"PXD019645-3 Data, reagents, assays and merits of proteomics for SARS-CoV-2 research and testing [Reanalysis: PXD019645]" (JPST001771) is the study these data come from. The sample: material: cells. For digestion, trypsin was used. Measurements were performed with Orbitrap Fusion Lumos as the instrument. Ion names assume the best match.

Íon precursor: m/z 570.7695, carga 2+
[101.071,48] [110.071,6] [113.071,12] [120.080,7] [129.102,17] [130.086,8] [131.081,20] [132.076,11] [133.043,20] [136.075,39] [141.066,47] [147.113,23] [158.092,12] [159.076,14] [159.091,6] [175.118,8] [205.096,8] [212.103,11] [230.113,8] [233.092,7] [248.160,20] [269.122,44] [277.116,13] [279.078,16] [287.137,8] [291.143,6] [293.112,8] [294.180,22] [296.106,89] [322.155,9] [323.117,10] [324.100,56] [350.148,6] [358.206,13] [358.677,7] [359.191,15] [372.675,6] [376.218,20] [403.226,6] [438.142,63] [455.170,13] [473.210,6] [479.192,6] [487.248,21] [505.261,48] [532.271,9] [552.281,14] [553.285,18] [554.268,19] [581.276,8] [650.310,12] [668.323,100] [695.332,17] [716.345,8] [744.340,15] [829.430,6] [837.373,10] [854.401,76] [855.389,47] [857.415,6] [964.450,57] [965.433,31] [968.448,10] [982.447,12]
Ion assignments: 668.323 -> y5 | 854.401 -> y6 | 964.450 -> y7-H2O | 505.261 -> y4 | 101.071 -> immonium Q | 141.066 -> b2-H2O | 269.122 -> b3-H2O | 136.075 -> immonium Y | 965.433 -> y7-NH3 | 147.113 -> y1 | 487.248 -> y4-H2O | 131.081 -> a2 | 376.218 -> y3 | 248.160 -> y2 | 129.102 -> y1-H2O | 359.191 -> y3-NH3 | 159.076 -> b2 | 358.206 -> y3-H2O | 650.310 -> y5-H2O | 212.103 -> internal TQ-H2O | 837.373 -> y6-NH3 | 322.155 -> internal WY-CO | 130.086 -> y1-NH3 | 287.137 -> b3 | 230.113 -> internal TQ | 293.112 -> internal YE | 479.192 -> internal WYE | 350.148 -> internal WY | 159.091 -> immonium W | 473.210 -> b4
Possible sequences:
* GTQWYEQTK, firm
Chemical formula: C51H73N13O17; Calculated monoisotopic mass: 1139.5247 Da; Precursor error: -0.3 ppm; Intensity explained: 56%; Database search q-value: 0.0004; Residues the ladder does not order: G1-T2